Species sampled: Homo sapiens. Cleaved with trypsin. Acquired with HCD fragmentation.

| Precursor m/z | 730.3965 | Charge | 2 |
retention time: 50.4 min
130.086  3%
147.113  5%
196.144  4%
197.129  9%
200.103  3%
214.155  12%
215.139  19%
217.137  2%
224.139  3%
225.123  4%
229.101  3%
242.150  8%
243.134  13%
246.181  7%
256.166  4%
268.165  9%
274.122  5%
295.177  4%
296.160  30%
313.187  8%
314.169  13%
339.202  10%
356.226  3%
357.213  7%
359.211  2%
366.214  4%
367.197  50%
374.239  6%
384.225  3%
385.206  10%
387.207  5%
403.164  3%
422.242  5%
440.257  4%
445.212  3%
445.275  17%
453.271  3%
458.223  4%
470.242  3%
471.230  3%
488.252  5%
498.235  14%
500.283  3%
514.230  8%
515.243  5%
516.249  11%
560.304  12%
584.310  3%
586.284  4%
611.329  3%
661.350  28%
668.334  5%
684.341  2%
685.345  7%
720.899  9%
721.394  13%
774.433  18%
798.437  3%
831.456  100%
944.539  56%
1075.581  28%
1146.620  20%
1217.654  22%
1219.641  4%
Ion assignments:
- y1, 147.113
- y2, 246.181
- y3, 374.239
- y4, 445.275
- y5, 560.304
- y6, 661.350
- y7, 774.433
- y8, 831.456
- y9, 944.539
- y10, 1075.581
- y11, 1146.620
- y12, 1217.654
- b2, 243.134
- b3, 314.169
- b4, 385.206
- b5, 516.249
- y1-NH3, 130.086
- y3-H2O, 356.226
- y3-NH3, 357.213
- b2-H2O, 225.123
- b3-H2O, 296.160
- b4-H2O, 367.197
- b5-H2O, 498.235
- a2, 215.139
- a5, 488.252
- prec-H2O²⁺, 721.394
- internal AQ, 200.103
- internal LAA, 256.166
- internal AAM, 274.122
- internal LAAM, 387.207
Candidates:
* Q[+0.9840]LAAMLGLTDAQVK (0.99)
PTMs: deamidation on Q1 | Elemental formula: C63H110N16O21S | Organism: Homo sapiens | Order not fixed by the main ion series: Q1-L2